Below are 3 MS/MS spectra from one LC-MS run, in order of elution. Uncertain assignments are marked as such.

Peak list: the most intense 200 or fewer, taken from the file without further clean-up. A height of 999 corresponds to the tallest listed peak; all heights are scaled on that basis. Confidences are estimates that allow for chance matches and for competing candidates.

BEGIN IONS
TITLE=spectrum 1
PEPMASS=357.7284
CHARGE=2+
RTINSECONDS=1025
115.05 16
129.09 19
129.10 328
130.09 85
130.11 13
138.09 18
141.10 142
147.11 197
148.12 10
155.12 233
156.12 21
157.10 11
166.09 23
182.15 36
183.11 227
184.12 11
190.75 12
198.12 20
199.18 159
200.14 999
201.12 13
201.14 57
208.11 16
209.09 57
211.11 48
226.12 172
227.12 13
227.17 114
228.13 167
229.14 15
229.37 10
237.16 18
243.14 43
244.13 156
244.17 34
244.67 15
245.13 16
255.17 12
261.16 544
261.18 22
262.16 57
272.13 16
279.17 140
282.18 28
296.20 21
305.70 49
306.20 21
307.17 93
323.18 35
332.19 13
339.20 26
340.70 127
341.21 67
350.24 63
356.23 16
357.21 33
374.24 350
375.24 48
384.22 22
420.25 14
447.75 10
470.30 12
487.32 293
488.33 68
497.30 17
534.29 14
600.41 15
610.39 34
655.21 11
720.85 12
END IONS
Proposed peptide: NLVGLAK
Estimated probability: 75%
Not ruled out: none
Neutral mass: 713.442 Da
Peak labels: 129.10 y1-18, 130.09 y1-17, 130.11 y1-18 13C, 147.11 y1, 148.12 y1 13C, 200.14 a2, 201.12 y2-17, 201.14 a2 13C, 211.11 b2-17, 228.13 b2, 229.14 b2 13C, 244.17 y5^2, 244.67 y5^2 13C, 356.23 a4, 384.22 b4, 470.30 y5-17, 487.32 y5, 488.33 y5 13C, 497.30 b5, 600.41 y6

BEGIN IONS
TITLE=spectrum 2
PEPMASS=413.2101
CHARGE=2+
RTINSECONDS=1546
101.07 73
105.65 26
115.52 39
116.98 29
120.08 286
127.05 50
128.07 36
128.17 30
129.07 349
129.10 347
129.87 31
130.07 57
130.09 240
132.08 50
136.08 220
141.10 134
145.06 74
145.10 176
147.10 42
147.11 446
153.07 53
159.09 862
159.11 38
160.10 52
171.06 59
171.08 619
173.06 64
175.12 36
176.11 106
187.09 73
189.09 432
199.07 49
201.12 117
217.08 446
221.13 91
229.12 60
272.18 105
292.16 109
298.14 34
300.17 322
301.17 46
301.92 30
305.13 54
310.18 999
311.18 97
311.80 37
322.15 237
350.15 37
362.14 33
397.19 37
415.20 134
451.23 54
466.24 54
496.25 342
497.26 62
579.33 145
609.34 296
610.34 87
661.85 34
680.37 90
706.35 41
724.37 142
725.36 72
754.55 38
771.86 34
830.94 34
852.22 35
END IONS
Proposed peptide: unassigned
Neutral mass: 824.406 Da

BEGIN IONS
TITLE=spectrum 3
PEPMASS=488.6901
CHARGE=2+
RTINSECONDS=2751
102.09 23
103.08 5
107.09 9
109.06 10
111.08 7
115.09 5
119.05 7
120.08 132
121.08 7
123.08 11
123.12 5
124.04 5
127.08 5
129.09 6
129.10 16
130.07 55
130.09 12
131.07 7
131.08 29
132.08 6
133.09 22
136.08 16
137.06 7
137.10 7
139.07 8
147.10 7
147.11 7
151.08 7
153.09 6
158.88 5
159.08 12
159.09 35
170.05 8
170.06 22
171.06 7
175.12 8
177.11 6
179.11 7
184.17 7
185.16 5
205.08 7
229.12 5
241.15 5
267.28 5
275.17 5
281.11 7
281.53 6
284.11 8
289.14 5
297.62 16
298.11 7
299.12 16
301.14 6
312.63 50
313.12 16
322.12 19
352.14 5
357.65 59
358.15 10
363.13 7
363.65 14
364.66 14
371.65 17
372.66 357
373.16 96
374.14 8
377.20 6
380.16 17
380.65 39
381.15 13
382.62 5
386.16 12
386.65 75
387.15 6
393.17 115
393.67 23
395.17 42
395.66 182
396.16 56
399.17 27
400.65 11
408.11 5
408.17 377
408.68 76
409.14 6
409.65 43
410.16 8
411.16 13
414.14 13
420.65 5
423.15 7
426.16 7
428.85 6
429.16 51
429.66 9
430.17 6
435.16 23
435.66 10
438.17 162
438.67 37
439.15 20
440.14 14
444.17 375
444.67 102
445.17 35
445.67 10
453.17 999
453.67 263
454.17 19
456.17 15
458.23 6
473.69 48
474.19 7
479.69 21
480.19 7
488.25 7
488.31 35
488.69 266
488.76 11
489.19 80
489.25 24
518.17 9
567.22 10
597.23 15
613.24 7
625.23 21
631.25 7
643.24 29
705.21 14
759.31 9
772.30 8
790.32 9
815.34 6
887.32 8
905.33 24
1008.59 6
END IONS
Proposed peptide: not identified
Neutral mass: 975.366 Da

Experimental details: This sample is of Salmo salar origin. Recorded for this sample: material: blood serum. Cleavage enzyme: trypsin. Acquisition: HCD on Q Exactive.